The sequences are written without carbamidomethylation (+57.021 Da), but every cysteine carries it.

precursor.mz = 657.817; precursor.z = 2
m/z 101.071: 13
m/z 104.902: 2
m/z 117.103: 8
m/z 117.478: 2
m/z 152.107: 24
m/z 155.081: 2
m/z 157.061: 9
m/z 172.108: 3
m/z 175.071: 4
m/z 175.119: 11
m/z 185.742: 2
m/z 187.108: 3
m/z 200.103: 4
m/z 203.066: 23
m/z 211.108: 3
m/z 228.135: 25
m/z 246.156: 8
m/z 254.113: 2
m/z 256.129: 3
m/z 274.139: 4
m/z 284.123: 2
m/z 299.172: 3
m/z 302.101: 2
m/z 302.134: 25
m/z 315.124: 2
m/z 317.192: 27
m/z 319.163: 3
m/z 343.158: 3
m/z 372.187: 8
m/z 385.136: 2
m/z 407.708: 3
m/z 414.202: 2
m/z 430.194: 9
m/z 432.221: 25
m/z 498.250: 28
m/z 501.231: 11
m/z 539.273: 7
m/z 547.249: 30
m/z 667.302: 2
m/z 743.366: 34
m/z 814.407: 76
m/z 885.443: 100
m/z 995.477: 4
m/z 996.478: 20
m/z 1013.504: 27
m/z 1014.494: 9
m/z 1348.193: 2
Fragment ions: 175.119: y1; 246.156: y2; 317.192: y3; 432.221: y4; 547.249: y5; 743.366: y6; 372.187: y6++; 814.407: y7; 407.708: y7++; 885.443: y8; 1013.504: y9; 203.066: b2; 302.134: b3; 430.194: b4; 501.231: b5; 996.478: y9-NH3; 498.250: y9-H2O++; 284.123: b3-H2O; 175.071: a2; 274.139: a3; 172.108: int QA-CO; 200.103: int QA; 228.135: int VQ; 299.172: int VQA; 302.101: int DDA; 343.158: int DVQ; 414.202: int DVQA; 101.071: imm Q
Shortlist: {"SDVQAAK[Crotonyl]DDAAR": "99%"}
Formula: C53H87N17O22 | Monoisotopic mass: 1313.6212 Da | Explained intensity: 85% | Bond coverage: 10 of 11 | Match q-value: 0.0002 | Source protein: Major outer membrane lipoprotein Lpp (lpp, P69778) | Location: 53-64 | Observed mass: 1313.619 Da | Residues whose order the peaks leave open: S1-D2

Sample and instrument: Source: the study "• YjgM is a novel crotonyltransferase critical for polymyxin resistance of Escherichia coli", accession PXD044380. Organism(s): Escherichia coli. Recorded for this sample: material: whole-cell protein; genotype: wild type; extract: crotonyl-lysine peptide enrichment. Enzymatic digestion was performed using trypsin. The peptide ions were fragmented by HCD; the mass spectrometer was Q Exactive.